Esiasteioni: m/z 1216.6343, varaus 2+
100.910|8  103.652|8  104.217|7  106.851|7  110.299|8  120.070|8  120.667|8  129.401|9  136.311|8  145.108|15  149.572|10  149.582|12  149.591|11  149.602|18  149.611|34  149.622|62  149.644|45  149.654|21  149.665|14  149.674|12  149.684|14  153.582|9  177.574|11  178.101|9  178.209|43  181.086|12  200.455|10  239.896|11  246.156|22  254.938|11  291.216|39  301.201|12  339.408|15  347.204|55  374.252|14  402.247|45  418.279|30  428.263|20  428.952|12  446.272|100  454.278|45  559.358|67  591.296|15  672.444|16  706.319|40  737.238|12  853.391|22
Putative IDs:
1. (+144.10)-TTVLLADMNDFGTVNEIYK(+144.10) - 90%
Elemental formula: C103[13C]6H174N24[15N]2O34S; Theoretical neutral mass: 2431.2548 Da; Cleavages seen: 7 of 18; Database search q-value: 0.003; Organism: Mus musculus; Observed mass: 2431.254 Da
Assignments:
- 291.216: y(1)
- 454.278: y(2)
- 246.156: b(1)
- 347.204: b(2)
- 446.272: b(3)
- 559.358: b(4)
- 672.444: b(5)
- 428.263: b(3)-H2O
- 418.279: a(3)
- 145.108: tag ion

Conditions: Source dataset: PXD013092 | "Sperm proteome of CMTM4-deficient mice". The sample is from Mus musculus. Recorded for this sample: material: sperm; itraq mix: Cmtm4 knockout and wild type. The proteins underwent trypsin digestion. The mass spectrometer was Q Exactive.